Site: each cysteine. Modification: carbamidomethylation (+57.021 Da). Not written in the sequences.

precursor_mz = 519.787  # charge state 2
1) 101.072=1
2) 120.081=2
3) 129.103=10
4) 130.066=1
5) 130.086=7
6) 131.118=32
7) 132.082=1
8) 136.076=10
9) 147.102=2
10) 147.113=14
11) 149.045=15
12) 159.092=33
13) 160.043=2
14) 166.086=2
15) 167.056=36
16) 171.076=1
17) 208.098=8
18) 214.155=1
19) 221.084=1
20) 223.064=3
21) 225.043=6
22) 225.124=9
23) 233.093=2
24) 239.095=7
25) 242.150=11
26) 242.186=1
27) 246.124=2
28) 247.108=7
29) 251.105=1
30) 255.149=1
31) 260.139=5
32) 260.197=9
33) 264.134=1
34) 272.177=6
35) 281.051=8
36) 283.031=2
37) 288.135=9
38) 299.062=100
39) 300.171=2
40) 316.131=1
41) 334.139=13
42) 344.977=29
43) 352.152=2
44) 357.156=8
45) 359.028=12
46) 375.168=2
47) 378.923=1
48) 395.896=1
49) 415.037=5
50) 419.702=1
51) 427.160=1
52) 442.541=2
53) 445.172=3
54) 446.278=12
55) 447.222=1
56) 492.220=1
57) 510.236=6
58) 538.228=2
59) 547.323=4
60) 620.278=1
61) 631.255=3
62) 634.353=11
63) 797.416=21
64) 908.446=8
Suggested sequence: IQYSTWLK
How sure: secure
Mods: none | Explained intensity: 36% | Backbone bonds with an ion: 6 of 7 | From protein: C4-dicarboxylate anaerobic carrier (HMPREF9195_01153, A0AA87NS42) | Precursor neutral mass: 1037.559 Da
Annotation:
147.113 y1 +K
260.197 y2 +L
446.278 y3 +W
547.323 y4 +T
634.353 y5 +S
797.416 y6 +Y
242.150 b2 +IQ
129.103 y1-H2O
130.086 y1-NH3
242.186 y2-H2O
908.446 y7-NH3
225.124 b2-NH3
214.155 a2
334.139 internal YST-H2O
352.152 internal YST
357.156 internal STW-H2O
375.168 internal STW
538.228 internal YSTW
101.072 Q immonium
136.076 Y immonium
159.092 W immonium

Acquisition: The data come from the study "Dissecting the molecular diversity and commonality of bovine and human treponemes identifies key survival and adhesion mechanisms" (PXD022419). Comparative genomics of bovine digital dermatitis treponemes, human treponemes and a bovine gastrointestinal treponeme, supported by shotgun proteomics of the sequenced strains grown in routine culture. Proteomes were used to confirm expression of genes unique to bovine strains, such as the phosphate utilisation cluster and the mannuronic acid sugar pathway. The sample: material: cell pellet. The proteins underwent trypsin digestion. These spectra were measured on Q Exactive.